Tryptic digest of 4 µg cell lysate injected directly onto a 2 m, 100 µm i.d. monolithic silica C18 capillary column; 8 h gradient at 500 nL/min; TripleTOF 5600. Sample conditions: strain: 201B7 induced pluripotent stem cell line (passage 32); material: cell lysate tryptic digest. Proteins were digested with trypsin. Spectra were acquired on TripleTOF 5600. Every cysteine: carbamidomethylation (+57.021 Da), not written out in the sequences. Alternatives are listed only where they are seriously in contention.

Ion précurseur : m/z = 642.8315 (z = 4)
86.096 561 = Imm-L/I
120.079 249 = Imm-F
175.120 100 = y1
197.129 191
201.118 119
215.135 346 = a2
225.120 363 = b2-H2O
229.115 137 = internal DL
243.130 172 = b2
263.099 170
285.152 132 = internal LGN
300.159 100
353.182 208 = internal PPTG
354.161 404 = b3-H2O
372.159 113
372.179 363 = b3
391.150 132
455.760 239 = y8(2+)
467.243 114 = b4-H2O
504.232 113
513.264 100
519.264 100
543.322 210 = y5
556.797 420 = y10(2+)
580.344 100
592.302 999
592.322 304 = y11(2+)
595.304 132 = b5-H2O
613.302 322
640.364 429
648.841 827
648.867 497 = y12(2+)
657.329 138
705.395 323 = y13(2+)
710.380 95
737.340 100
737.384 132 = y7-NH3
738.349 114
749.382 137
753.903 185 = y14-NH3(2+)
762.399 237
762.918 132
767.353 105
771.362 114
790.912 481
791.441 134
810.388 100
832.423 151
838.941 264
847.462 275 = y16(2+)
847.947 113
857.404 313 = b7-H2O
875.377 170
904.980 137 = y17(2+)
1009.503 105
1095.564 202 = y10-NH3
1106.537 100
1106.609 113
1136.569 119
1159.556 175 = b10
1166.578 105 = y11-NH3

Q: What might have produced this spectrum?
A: ELELQFDLGNLLASDRNPPTGLR [99%]

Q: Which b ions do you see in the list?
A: b2, b3 and b10.